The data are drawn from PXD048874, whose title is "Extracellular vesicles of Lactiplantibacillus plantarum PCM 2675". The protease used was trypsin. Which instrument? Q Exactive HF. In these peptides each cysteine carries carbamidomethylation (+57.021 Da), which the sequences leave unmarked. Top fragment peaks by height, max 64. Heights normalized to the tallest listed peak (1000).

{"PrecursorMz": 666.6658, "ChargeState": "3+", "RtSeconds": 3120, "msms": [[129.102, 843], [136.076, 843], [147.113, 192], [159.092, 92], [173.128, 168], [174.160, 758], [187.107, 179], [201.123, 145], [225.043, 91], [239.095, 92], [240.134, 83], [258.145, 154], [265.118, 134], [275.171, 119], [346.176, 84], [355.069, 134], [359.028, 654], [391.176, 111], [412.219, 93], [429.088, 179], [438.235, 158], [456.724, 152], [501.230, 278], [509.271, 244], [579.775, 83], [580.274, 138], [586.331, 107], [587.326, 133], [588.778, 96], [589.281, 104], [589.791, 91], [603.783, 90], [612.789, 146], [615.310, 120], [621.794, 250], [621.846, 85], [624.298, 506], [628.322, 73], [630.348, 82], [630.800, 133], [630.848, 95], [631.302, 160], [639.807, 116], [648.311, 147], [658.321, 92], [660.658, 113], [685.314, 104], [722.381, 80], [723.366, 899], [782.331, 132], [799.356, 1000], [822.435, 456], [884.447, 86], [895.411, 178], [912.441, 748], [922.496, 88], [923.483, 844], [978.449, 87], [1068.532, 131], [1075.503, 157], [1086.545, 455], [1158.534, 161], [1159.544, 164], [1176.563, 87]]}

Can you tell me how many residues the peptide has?
It contains 17 residues.

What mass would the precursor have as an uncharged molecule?
1996.976 Da, found by subtracting 1.00728 from the m/z and multiplying the difference by 3.

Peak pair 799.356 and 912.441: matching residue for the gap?
A gap of 113.085 fits leucine or isoleucine (L/I), residue mass 113.084.

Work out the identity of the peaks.
129.102	y1-H2O
136.076	imm. Y
147.113	y1
173.128	int. TV-CO
201.123	int. TV
240.134	b2-H2O
258.145	b2
265.118	int. YT
275.171	y2
391.176	b7-H2O(2+)
412.219	int. PSNI
438.235	y3
456.724	b8(2+)
501.230	b4
509.271	y4
579.775	b10-H2O(2+)
580.274	b5-H2O
588.778	b10(2+)
589.281	b10(2+) isotope
624.298	y5
660.658	precursor-H2O(3+)
685.314	b6
723.366	y6
782.331	b7-NH3
799.356	b7
822.435	y7
884.447	a8
895.411	b8-NH3
912.441	b8
923.483	y8
1068.532	y9-H2O
1075.503	b9
1086.545	y9
1158.534	b10-H2O
1159.544	b10-H2O isotope

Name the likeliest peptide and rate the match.
KEQDPSNIYTVVN(deam)AYQK (0.99)

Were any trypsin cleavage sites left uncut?
1 skipped, after K1.

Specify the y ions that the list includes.
y1, y2, y3, y4, y5, y6, y7, y8 and y9.

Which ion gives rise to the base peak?
The ion at m/z 799.356 is b7, corresponding to the first 7 residues (KEQDPSN), charge 1+.